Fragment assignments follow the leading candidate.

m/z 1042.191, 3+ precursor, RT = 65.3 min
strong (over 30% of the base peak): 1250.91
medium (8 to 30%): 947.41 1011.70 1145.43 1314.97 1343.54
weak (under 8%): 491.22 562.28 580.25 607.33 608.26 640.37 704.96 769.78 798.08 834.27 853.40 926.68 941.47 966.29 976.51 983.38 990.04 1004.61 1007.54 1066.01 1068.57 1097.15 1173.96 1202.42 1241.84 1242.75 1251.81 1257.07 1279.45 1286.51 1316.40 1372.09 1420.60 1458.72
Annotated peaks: y10 2+ = 562.28, y14 2+ = 798.08, y17 2+ = 926.68, y18 2+ = 983.38, y19 2+ = 1011.70, y22 2+ = 1145.43, y23 2+ = 1173.96, y24 2+ = 1202.42, y25 2+ = 1250.91, y25 3+ = 834.27, y26 2+ = 1286.51, y27 2+ = 1314.97, y28 2+ = 1343.54, y29 2+ = 1372.09, y30 2+ = 1420.60, y30 3+ = 947.41, y31 3+ = 966.29, y25-H2O 2+ = 1241.84
Possible sequences:
1. [Carbamidomethyl]-GGGGPGGGAPGGPGLGLGSLGEERFPVVNTAYGR [tentative]

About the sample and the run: Species in the dataset: Mus musculus and Rattus norvegicus. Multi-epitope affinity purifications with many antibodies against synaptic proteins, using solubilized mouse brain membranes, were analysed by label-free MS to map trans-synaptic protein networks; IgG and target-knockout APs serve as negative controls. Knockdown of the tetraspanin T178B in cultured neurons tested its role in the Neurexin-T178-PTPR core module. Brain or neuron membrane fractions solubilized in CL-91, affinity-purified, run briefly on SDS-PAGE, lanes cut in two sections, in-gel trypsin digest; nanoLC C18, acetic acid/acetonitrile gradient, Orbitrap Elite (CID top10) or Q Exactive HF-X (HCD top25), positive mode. The sample: material: brain membrane fraction; treatment: affinity purification with anti-GBRA1; method: Orbitrap Elite, CID top10. The enzyme used for digestion was trypsin. Fragments were measured at unit resolution, so match them within 0.5 m/z.